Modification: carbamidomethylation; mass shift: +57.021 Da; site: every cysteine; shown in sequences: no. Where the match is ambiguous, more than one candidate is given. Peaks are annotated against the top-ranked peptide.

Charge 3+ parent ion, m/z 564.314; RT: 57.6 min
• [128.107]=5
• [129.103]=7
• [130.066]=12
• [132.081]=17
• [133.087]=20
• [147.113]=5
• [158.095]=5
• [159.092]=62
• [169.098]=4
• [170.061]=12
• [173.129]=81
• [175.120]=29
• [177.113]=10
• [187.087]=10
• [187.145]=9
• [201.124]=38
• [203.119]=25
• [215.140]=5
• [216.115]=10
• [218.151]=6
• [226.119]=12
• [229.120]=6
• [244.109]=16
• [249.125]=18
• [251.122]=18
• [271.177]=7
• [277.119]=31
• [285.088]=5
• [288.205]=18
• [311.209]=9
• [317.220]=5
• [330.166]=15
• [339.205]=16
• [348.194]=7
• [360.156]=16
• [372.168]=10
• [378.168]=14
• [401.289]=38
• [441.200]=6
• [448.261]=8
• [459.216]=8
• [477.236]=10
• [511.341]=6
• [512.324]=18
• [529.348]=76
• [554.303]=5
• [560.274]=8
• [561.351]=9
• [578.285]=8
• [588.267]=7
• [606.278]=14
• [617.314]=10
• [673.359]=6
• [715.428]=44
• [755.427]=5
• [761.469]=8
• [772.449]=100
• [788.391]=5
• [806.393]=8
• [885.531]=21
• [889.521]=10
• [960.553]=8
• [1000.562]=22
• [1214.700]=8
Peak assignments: 175.120 (y(1)); 288.205 (y(2)); 401.289 (y(3)); 529.348 (y(4)); 715.428 (y(5)); 772.449 (y(6)); 885.531 (y(7)); 1000.562 (y(8)); 1214.700 (y(10)); 201.124 (b(2)); 348.194 (b(3)); 477.236 (b(4)); 578.285 (b(5)); 806.393 (b(7)); 158.095 (y(1)-NH3); 271.177 (y(2)-NH3); 511.341 (y(4)-H2O); 512.324 (y(4)-NH3); 755.427 (y(6)-NH3); 560.274 (b(5)-H2O); 673.359 (b(6)-H2O); 788.391 (b(7)-H2O); 173.129 (a(2)); 187.145 (internal-TL-CO); 215.140 (internal-TL); 216.115 (internal-GW-CO); 229.120 (internal-LD); 244.109 (internal-GW); 249.125 (internal-FE-CO); 277.119 (internal-FE); 330.166 (internal-TLD); 360.156 (internal-FET-H2O); 372.168 (internal-GWQ); 378.168 (internal-FET); 159.092 (immonium W)
Plausible peptides: {"TVFETLDIGWQLLR": "very high"}
Chemical formula: C79H123N19O22
Protein: V-type proton ATPase subunit B, brain isoform (ATP6V1B2, P21281)
Residues: 472-485
Observed mass: 1689.920 Da

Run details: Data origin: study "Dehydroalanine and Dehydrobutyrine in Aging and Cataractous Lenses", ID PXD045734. The sample under study is from Homo sapiens. Sample details: material: lens fiber cells; extract: urea-insoluble fraction; lens region: inner nucleus. The proteins had been digested by trypsin. Fragmentation: HCD; instrument: Q Exactive.